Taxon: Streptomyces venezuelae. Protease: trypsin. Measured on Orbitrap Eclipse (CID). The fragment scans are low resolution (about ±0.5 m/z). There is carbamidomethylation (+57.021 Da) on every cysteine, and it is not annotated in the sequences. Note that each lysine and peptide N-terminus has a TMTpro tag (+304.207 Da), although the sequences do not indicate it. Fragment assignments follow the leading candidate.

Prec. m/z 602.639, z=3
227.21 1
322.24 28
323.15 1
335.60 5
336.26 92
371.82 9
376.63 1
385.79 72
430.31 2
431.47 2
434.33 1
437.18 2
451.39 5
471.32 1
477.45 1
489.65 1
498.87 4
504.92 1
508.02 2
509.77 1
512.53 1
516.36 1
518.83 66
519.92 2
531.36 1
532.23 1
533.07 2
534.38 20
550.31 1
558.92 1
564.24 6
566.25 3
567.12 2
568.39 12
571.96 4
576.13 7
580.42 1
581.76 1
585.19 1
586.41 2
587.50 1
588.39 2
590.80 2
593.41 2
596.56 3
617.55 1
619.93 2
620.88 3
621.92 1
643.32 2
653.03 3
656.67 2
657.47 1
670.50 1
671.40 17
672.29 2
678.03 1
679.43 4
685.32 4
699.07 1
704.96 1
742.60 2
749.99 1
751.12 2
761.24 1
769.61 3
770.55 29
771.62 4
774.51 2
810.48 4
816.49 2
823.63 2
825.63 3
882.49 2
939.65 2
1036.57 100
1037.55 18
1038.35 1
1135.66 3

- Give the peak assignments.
  566.25: y4, 679.43: y5, 810.48: y6, 1036.57: y8, 518.83: y8 2+, 1135.66: y9, 568.39: y9 2+, 534.38: b3, 671.40: b4, 336.26: b4 2+, 770.55: b5, 385.79: b5 2+, 498.87: b7 2+, 564.24: b8 2+, 620.88: b9 2+, 685.32: b10 2+, 751.12: b11 2+, 672.29: b4 isotope, 771.62: b5 isotope, 1037.55: y8 isotope

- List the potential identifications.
  ATGHVPEMIEMMR [99%]

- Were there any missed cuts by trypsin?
  The peptide contains none.

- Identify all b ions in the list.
  b3, b4, b5, b7, b8, b9, b10 and b11.

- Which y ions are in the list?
  y4, y5, y6, y8 and y9.

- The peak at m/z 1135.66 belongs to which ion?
  The signal at m/z 1135.66 corresponds to y9, namely the last 9 residues (VPEMIEMMR), charge 1+.